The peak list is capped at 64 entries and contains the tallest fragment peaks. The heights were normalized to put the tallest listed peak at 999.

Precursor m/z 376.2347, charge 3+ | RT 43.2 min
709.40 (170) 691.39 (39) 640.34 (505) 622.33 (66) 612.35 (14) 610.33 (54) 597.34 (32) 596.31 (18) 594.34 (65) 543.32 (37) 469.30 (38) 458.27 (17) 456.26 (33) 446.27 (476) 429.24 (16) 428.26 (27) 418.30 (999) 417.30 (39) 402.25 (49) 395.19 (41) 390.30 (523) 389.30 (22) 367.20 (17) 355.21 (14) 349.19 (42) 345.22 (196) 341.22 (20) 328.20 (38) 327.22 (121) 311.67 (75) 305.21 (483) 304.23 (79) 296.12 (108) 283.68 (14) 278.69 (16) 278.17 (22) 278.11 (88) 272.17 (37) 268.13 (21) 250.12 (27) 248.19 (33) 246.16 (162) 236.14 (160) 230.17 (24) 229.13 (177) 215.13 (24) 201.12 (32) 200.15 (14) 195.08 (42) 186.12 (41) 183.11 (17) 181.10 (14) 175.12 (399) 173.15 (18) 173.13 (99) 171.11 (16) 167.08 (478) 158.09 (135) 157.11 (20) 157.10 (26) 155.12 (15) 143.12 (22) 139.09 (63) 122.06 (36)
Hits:
1. [+304.2071]-LPS[-18.0106]PTVAR (0.90)
Modified residues: a TMTpro tag on the N-terminus and dehydration on S3
Formula: C45[13C]7H88N12[15N]2O13
Monoisotopic mass: 1125.6831 Da
Bond coverage: 7 of 7
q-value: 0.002
Source protein: Supervillin (SVIL, O95425)
Protein positions: 767-774
Protein's organism: Homo sapiens
Observed mass: 1125.682 Da
Order not shown by the fragments: none
Assignments: 139.09: internal PS[-18.0106]-CO, 143.12: internal VA-CO, 157.11: y1-H2O, 158.09: y1-NH3, 167.08: internal PS[-18.0106], 171.11: internal VA, 173.13: internal TV-CO, 175.12: y1, 183.11: internal TV-H2O, 201.12: internal TV, 215.13: y4-NH3 2+, 229.13: y2-NH3, 246.16: y2, 250.12: internal S[-18.0106]PT-H2O, 268.13: internal S[-18.0106]PT, 305.21: intact tag, 328.20: y3-NH3, 345.22: y3, 367.20: internal S[-18.0106]PTV, 390.30: a1, 418.30: b1, 428.26: y4-H2O, 429.24: y4-NH3, 446.27: y4, 543.32: y5, 594.34: y6-H2O, 612.35: y6, 691.39: y7-H2O, 709.40: y7

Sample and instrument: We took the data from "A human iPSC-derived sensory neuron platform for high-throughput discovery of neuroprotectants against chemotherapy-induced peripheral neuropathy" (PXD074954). Material from Homo sapiens was analysed. Recorded for this sample: run type: fraction series; extract: Fe-NTA phosphopeptide enrichment; fraction: 21. The digesting enzyme was trypsin. Spectra from Orbitrap Ascend, fragmentation method HCD.